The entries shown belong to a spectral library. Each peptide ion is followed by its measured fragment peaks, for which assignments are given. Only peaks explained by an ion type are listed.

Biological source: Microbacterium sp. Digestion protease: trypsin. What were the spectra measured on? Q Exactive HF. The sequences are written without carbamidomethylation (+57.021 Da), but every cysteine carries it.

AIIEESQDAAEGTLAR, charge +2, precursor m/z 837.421
157.13  701 (a2)
175.12  219 (y1)
185.13  917 (b2)
199.18  42 (int II-CO)
201.09  49 (int AE)
215.14  216 (int TL)
216.10  53 (int SQ)
227.18  43 (int II)
231.10  31 (int EE-CO)
241.08  57 (int EE-H2O)
243.13  542 (int IE)
246.16  168 (y2)
259.09  117 (int EE)
298.21  335 (b3)
327.13  52 (int ESQ-H2O)
328.11  45 (int EES-H2O)
331.12  31 (int SQD)
345.14  28 (int ESQ)
346.12  42 (int EES)
356.22  28 (int IIE)
359.24  124 (y3)
372.18  209 (int IEE)
399.26  65 (a4)
427.26  155 (b4)
459.21  38 (int IEES)
460.29  73 (y4)
517.31  427 (y5)
528.30  38 (a5)
556.29  63 (b5)
628.34  29 (y6-H2O)
646.35  336 (y6)
717.39  450 (y7)
788.43  525 (y8)
886.41  42 (b8)
903.45  632 (y9)
1013.49  40 (y10-H2O)
1014.48  95 (y10-NH3)
1031.51  382 (y10)
1100.53  55 (y11-H2O)
1101.52  43 (y11-NH3)
1118.54  1000 (y11)
1229.58  143 (y12-H2O)
1230.56  52 (y12-NH3)
1247.59  704 (y12)
1358.61  139 (y13-H2O)
1359.60  35 (y13-NH3)
1376.63  663 (y13)
1489.71  236 (y14)
How sure: very high

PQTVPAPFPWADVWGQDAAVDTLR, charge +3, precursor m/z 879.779
226.12  434 (b2)
256.14  146 (int PW-CO)
284.14  158 (int PW)
309.16  163 (b3-H2O)
327.17  376 (b3)
355.18  113 (int PWA)
389.25  457 (y3)
408.22  208 (b4-H2O)
426.24  512 (b4)
470.21  557 (int PWAD)
504.28  198 (y4)
569.27  144 (int PWADV)
594.32  155 (b6)
603.34  127 (y5)
674.39  198 (y6)
745.41  618 (y7)
820.43  147 (b8-H2O)
838.45  380 (b8)
860.45  157 (y8)
988.51  135 (y9)
1045.53  1000 (y10)
1231.61  841 (y11)
1307.64  156 (b12)
How sure: very high